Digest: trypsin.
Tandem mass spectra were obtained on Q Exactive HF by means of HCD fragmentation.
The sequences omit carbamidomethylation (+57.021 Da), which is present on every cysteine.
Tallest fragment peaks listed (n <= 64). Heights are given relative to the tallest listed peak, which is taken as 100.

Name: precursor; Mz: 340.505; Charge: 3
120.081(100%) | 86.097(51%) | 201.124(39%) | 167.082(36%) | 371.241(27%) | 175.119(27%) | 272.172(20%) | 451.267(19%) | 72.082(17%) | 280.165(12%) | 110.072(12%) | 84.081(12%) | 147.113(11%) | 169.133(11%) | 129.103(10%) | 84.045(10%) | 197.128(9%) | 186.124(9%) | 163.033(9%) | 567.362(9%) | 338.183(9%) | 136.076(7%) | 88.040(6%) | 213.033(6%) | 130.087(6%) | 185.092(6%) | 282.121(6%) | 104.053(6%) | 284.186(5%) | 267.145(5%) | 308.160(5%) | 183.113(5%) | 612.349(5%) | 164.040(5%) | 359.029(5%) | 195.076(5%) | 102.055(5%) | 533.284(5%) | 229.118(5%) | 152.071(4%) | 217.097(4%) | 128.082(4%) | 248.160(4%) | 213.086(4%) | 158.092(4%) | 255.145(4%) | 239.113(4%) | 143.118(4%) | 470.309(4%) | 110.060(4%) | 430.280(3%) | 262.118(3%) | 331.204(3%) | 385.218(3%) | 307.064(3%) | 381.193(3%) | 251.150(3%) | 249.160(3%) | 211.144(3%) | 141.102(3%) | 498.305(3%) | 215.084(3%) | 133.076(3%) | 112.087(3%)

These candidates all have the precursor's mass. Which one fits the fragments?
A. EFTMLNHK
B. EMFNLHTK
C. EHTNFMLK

The peptide is EMFNLHTK (B). Tally of matched b and y ions: 1 for A, 5 for B and 1 for C.

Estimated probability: 95%
Annotation:
ion	m/z
immonium E-H2O	84.045
immonium K-NH3	84.081
immonium L/I	86.097
a1	102.055
immonium M	104.053
immonium H	110.072
immonium F	120.081
y1-H2O	129.103
y1-NH3	130.087
y1	147.113
y2	248.160
y3	385.218
y4	498.305
y5	612.349